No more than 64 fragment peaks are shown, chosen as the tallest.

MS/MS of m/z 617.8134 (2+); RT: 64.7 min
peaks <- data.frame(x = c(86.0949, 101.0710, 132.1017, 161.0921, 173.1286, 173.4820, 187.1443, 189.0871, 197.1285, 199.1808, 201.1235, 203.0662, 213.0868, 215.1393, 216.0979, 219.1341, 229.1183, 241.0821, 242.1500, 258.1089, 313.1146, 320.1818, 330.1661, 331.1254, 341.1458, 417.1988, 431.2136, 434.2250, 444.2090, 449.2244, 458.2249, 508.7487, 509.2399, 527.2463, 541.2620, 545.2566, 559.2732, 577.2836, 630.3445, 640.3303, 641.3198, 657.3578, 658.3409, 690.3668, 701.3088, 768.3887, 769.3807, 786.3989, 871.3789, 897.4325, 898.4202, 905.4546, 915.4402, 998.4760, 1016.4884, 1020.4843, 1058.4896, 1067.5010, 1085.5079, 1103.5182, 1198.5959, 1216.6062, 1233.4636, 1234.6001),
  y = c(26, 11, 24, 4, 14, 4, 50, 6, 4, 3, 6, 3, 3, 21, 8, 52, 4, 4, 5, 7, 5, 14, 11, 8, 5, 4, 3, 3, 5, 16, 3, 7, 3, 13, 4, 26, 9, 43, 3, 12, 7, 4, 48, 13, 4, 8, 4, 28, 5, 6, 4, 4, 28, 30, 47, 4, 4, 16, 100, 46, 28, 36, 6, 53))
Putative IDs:
1) TLDSQIQETSI, 99%
Modified residues: none; Formula: C51H87N13O22; Error: +2.7 ppm; Bonds covered: 9 of 10; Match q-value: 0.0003; Protein's organism: Homo sapiens
Ions assigned:
  132.1017 y1+ +I
  219.1341 y2+ +S
  320.1818 y3+ +T
  449.2244 y4+ +E
  577.2836 y5+ +Q
  690.3668 y6+ +I
  905.4546 y8+ +SQ
  1020.4843 y9+ +D
  215.1393 b2+ +TL
  330.1661 b3+ +D
  417.1988 b4+ +S
  545.2566 b5+ +Q
  658.3409 b6+ +I
  786.3989 b7+ +Q
  915.4402 b8+ +E
  1016.4884 b9+ +T
  1103.5182 b10+ +S
  201.1235 y2-H2O+
  431.2136 y4-H2O+
  559.2732 y5-H2O+
  197.1285 b2-H2O+
  527.2463 b5-H2O+
  640.3303 b6-H2O+
  641.3198 b6-NH3+
  768.3887 b7-H2O+
  897.4325 b8-H2O+
  898.4202 b8-NH3+
  998.4760 b9-H2O+
  1085.5079 b10-H2O+
  187.1443 a2+
  630.3445 a6+
  161.0921 int(TS-CO)
  189.0871 int(TS)
  203.0662 int(DS)
  216.0979 int(SQ)
  229.1183 int(LD)
  242.1500 int(QI)
  258.1089 int(QE)
  313.1146 int(DSQ-H2O)
  331.1254 int(DSQ)
  444.2090 int(LDSQ)
  86.0949 immonium L/I
  101.0710 immonium Q

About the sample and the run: Origin (species): Homo sapiens. Conditions of this sample: run type: fraction series; strain: SK-N-MC expressing HLA-A*02:01; material: cells; health: Ewing sarcoma; treatment: untreated; extract: HLA class I peptides (bb7.2 immunoprecipitation); fraction: 7. No digest: the peptides were measured without adding a protease. Instrument of acquisition: Orbitrap Fusion.